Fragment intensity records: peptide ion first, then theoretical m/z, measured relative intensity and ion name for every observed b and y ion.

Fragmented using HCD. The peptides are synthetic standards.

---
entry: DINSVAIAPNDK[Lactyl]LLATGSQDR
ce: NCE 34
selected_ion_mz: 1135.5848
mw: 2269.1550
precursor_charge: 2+
moz: [175.119, 229.118, 290.146, 343.161, 418.204, 430.193, 529.262, 562.258, 600.299, 663.306, 734.343, 743.878, 847.427, 960.511, 1160.627, 1310.659, 1389.697, 1486.750, 1557.787, 1670.871, 1741.908]
abundance: [33, 16, 3, 19, 3, 15, 6, 11, 22, 18, 22, 3, 18, 12, 29, 11, 7, 100, 64, 21, 25]
ann: ["y1", "b2", "y2", "b3", "y3", "b4", "b5", "y5", "b6", "y6", "y7", "y13²⁺", "y8", "y9", "y10", "b12", "y12", "y13", "y14", "y15", "y16"]

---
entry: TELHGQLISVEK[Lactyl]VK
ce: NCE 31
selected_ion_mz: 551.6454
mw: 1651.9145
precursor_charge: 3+
moz: [147.113, 231.098, 246.181, 333.664, 337.708, 344.182, 390.206, 446.297, 446.748, 481.241, 490.264, 494.308, 538.262, 558.337, 575.340, 655.377, 666.321, 674.408, 704.378, 711.919, 761.440, 776.441, 779.405, 874.524, 892.489, 979.521, 987.608, 1172.688]
abundance: [13, 8, 9, 5, 2, 1, 7, 20, 2, 8, 5, 1, 5, 3, 42, 1, 40, 20, 2, 1, 100, 1, 70, 8, 7, 3, 2, 1]
ann: ["y1", "b2", "y2", "b6²⁺", "y5²⁺", "b3", "b7²⁺", "y3", "b8²⁺", "b4", "b9²⁺", "y8²⁺", "b5", "y9²⁺", "y4", "y11²⁺", "b6", "y5", "b12²⁺", "y12²⁺", "y6", "y13²⁺", "b7", "y7", "b8", "b9", "y8", "y10"]

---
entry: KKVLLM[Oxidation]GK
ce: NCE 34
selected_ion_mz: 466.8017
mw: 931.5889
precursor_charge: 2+
moz: [351.170, 464.254, 577.338, 676.406]
abundance: [75, 68, 100, 70]
ann: ["y3", "y4", "y5", "y6"]

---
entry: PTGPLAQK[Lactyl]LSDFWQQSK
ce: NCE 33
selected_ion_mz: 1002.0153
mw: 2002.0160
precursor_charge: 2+
moz: [147.113, 199.108, 234.145, 256.129, 362.203, 466.266, 490.262, 537.303, 665.362, 676.341, 823.410, 865.478, 938.437, 1025.469, 1138.553, 1327.689, 1338.669, 1466.727, 1537.765]
abundance: [41, 19, 46, 66, 50, 39, 49, 56, 24, 40, 66, 25, 25, 100, 98, 16, 72, 42, 46]
ann: ["y1", "b2", "y2", "b3", "y3", "b5", "y4", "b6", "b7", "y5", "y6", "b8", "y7", "y8", "y9", "b12", "y10", "y11", "y12"]

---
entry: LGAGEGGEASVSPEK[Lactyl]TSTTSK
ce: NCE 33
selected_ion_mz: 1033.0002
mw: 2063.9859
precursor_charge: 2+
moz: [147.113, 234.145, 335.193, 523.272, 624.320, 824.436, 1050.531, 1137.563, 1236.632, 1323.664, 1394.701]
abundance: [24, 11, 16, 24, 31, 18, 100, 66, 21, 55, 32]
ann: ["y1", "y2", "y3", "y5", "y6", "y7", "y9", "y10", "y11", "y12", "y13"]

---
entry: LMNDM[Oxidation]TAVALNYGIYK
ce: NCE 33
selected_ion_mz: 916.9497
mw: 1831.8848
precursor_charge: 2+
moz: [147.113, 245.132, 310.176, 359.175, 423.260, 474.202, 480.282, 643.345, 757.388, 870.472, 941.509, 1040.578, 1111.615, 1212.662, 1359.698, 1474.725, 1588.768]
abundance: [25, 23, 57, 12, 10, 12, 41, 37, 42, 45, 100, 59, 51, 40, 6, 4, 5]
ann: ["y1", "b2", "y2", "b3", "y3", "b4", "y4", "y5", "y6", "y7", "y8", "y9", "y10", "y11", "y12", "y13", "y14"]

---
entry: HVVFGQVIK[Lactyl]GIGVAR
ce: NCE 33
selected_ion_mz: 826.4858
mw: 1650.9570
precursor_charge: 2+
moz: [175.119, 237.135, 246.156, 336.203, 402.246, 483.271, 572.352, 668.352, 772.468, 885.552, 984.620, 1112.679, 1169.700, 1316.769, 1415.837, 1514.905]
abundance: [13, 58, 4, 24, 5, 5, 10, 5, 7, 11, 7, 7, 33, 49, 100, 13]
ann: ["y1", "b2", "y2", "b3", "y4", "b4", "y6", "b6", "y7", "y8", "y9", "y10", "y11", "y12", "y13", "y14"]